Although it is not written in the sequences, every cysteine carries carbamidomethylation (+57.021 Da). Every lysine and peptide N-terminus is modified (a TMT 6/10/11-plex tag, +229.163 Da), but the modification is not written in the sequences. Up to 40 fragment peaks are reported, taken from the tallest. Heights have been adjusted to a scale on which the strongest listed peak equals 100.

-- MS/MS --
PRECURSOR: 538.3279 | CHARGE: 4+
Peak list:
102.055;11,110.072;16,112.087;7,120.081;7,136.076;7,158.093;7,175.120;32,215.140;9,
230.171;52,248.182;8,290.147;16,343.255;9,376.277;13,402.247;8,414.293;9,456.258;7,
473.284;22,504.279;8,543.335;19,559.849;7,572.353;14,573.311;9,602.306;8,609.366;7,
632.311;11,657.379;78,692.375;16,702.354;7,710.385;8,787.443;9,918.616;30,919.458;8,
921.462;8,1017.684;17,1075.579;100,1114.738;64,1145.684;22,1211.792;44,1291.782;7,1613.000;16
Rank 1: IAENPANPPVGGKAK
Certainty: confident
PTMs: only the fixed ones
Molecular formula: C88[13C]12H167N22[15N]3O26
Theoretical neutral mass: 2149.2828 Da
Intensity explained: 46%
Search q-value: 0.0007
Assigned peaks:
102.055,immonium E
230.171,whole tag
343.255,b1
376.277,y1
414.293,b2
543.335,b3
657.379,b4
918.616,y5
1017.684,y6
1114.738,y7
1211.792,y8

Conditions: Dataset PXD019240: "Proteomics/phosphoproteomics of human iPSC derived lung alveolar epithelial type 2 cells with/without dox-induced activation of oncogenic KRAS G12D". The biological material was derived from Homo sapiens. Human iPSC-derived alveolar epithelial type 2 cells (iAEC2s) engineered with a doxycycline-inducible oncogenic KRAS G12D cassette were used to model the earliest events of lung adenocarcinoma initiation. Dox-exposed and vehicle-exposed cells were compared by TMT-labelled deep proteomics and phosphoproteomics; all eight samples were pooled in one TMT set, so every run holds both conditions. Digestion: trypsin. Mass spectrometer: Q Exactive HF-X. The software merged each recognised isotope cluster into one peak at charge 1.